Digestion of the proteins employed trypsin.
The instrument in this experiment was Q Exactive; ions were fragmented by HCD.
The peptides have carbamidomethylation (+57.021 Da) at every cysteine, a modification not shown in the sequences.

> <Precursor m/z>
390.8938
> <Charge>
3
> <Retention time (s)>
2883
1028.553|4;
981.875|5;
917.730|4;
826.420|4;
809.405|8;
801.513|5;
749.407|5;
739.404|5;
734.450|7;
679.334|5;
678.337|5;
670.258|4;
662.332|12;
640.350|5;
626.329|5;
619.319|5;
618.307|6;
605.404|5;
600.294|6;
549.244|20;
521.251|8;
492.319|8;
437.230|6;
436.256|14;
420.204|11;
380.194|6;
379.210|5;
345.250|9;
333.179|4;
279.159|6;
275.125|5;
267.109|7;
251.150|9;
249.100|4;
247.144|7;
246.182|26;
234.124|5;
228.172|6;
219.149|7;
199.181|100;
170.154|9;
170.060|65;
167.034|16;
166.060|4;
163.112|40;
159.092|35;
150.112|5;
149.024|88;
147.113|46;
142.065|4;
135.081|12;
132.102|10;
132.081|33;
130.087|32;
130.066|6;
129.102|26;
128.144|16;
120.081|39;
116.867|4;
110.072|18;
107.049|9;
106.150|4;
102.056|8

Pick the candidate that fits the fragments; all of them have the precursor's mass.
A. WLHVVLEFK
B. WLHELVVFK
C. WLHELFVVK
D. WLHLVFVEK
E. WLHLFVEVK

Choice C, WLHELFVVK.

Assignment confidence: 0.99
Fragment assignments: 102.056 E immonium, 110.072 H immonium, 120.081 F immonium, 129.102 y1-H2O, 130.087 y1-NH3, 147.113 y1, 159.092 W immonium, 228.172 y2-H2O, 246.182 y2, 345.250 y3, 380.194 int(LHE), 436.256 y7 2+, 437.230 b3, 492.319 y4, 605.404 y5, 734.450 y6, 826.420 b6